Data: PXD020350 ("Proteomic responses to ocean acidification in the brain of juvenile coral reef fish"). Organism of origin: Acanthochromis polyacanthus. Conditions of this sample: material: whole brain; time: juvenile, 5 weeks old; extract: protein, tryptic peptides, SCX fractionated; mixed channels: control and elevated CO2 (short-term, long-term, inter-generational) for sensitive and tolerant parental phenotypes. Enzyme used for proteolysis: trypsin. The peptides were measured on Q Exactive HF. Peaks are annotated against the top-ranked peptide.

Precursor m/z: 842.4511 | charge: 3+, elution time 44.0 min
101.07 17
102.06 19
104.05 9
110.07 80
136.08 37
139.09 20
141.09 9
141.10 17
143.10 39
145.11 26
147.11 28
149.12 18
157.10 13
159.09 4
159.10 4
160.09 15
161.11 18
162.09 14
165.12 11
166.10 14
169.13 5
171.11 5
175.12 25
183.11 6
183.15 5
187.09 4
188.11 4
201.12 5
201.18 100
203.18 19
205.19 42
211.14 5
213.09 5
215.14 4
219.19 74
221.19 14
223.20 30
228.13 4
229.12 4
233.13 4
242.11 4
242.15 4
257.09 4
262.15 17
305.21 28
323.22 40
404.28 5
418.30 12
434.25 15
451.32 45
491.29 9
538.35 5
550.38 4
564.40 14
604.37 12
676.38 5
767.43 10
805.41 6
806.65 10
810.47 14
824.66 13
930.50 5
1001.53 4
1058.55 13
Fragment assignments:
ion	m/z
immonium E	102.06
immonium M	104.05
immonium Y	136.08
immonium W	159.09
tag ion	305.21
y1	451.32
b1	491.29
y2	564.40
b2	604.37
b3	767.43
y4	810.47
b4	930.50
b5	1001.53
b6	1058.55
Peptide matches:
1. (+304.21)-WIYYAGVSATEGIMDLK(+304.21) - fairly confident
Calculated mass: 2524.3497 Da
Neutral mass: 2524.331 Da
Stretches of unproven order: V7-I13, M14-D15